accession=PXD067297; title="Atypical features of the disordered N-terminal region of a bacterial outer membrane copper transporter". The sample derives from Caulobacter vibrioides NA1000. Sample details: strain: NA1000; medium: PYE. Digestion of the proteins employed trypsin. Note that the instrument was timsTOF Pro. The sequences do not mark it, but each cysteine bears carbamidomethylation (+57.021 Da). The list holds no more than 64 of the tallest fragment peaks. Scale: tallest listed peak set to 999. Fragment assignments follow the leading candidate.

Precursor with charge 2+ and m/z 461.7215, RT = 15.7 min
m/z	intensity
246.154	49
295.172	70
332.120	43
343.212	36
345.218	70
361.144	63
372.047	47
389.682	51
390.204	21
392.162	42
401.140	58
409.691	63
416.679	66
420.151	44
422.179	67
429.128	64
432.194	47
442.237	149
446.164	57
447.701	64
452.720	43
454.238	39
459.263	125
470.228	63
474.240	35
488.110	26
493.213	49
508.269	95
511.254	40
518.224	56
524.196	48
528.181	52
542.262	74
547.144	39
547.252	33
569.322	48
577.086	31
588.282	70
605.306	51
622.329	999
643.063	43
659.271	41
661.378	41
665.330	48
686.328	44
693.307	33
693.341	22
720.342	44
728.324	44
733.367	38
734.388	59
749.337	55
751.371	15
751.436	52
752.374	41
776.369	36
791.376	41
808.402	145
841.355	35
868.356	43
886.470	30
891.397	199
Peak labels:
246.154 → y2+
345.218 → y3+
442.237 → y4-NH3+
446.164 → b5-H2O+
452.720 → precursor-H2O++
459.263 → y4+
605.306 → y5-NH3+
622.329 → y5+
659.271 → b7-H2O+
733.367 → y6-H2O+
751.371 → y6+
791.376 → y7-NH3+
808.402 → y7+
Suggested sequence: GGGEYNVAR (prob. 0.99)
Modifications: none | Chemical formula: C38H59N13O14 | Theoretical neutral mass: 921.4304 Da | Precursor mass error: -2.2 ppm | Cleavages seen: 6 of 8 | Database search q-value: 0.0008 | Taxon: Caulobacter vibrioides | Neutral mass: 921.428 Da | Peptide ends: one end was not made by the enzyme | Residues the ladder does not order: A8-R9